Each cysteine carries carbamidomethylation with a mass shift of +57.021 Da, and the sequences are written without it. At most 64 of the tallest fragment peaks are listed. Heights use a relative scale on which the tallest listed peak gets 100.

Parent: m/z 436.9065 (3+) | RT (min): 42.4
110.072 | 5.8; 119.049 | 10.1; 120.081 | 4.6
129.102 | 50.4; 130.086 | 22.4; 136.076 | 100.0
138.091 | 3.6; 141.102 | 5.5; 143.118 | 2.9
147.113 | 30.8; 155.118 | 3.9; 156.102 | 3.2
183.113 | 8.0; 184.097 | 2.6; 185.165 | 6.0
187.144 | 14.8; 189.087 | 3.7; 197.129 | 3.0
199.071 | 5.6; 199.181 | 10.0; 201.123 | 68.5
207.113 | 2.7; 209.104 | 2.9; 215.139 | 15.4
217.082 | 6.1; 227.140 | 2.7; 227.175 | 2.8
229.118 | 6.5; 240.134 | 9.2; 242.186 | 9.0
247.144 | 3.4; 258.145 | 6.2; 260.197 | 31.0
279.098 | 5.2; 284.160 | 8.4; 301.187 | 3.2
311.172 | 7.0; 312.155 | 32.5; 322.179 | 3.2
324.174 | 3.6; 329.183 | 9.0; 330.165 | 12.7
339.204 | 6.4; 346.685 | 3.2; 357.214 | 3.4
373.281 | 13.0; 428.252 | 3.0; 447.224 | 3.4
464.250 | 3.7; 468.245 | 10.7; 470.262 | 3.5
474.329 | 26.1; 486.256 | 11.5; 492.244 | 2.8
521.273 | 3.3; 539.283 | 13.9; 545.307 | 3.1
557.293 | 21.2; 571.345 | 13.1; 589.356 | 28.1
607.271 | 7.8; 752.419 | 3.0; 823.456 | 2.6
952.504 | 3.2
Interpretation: [+43.0058]-GKKEAYDTLIK
Confidence: 0.90
Explained intensity: 65%
Backbone bonds with an ion: 8 of 10
Taxon: Homo sapiens
Order taken from the database: G1-K3
Ions assigned: 147.113 -> y1, 260.197 -> y2, 373.281 -> y3, 187.144 -> y3^2, 474.329 -> y4, 589.356 -> y5, 752.419 -> y6, 823.456 -> y7, 952.504 -> y8, 129.102 -> y1-H2O, 130.086 -> y1-NH3, 242.186 -> y2-H2O, 571.345 -> y5-H2O, 189.087 -> int(DT-CO), 197.129 -> int(TL-H2O), 199.071 -> int(DT-H2O), 199.181 -> int(LI-CO), 215.139 -> int(TL), 217.082 -> int(DT), 227.175 -> int(LI), 240.134 -> int(KE-H2O), 258.145 -> int(KE), 279.098 -> int(YD), 311.172 -> int(KEA-H2O), 312.155 -> int(DTL-H2O), 329.183 -> int(KEA), 330.165 -> int(DTL), 492.244 -> int(KEAY), 136.076 -> imm. Y

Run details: Organism of origin: Homo sapiens. Note that fragmentation was by HCD.